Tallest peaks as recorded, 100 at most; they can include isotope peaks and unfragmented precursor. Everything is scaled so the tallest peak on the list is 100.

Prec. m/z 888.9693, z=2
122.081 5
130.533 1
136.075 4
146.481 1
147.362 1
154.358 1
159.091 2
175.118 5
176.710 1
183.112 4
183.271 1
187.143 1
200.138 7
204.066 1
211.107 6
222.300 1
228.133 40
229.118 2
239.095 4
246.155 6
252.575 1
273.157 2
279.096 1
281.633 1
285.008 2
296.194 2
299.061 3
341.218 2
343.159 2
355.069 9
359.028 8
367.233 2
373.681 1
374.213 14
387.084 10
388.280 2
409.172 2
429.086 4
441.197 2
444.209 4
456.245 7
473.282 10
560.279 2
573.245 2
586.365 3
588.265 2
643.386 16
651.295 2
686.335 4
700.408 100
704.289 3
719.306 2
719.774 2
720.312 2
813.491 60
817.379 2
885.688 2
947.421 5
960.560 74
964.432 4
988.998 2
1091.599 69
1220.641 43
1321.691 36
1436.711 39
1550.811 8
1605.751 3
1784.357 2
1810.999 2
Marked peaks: 700.408 = y8, 960.560 = y10, 1091.599 = y11, 813.491 = y9, 1220.641 = y12, 228.133 = b2, 1436.711 = y14, 1321.691 = y13, 643.386 = y7, 374.213 = y4, 473.282 = y5, 200.138 = a2, 456.245 = b4, 246.155 = y2, 211.107 = b2-17, 175.118 = y1, 947.421 = b8-17, 444.209 = int. NLDT, 686.335 = b6, 586.365 = y6, 817.379 = b7, 343.159 = int. NLD, 341.218 = b3, 229.118 = int. LD
Sequence: LNLDTEMFIGGLVGAAR, probability 0.99
Elemental formula: C78H129N21O24S
Error: +0.0 ppm
Matched intensity: 81%
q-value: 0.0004
Observed mass: 1775.924 Da

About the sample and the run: The sample was taken from Homo sapiens. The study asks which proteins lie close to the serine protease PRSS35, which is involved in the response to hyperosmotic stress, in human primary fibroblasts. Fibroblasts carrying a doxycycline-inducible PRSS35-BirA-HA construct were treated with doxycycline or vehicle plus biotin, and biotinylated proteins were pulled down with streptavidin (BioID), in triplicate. Protease used: trypsin. Instrument: Q Exactive HF.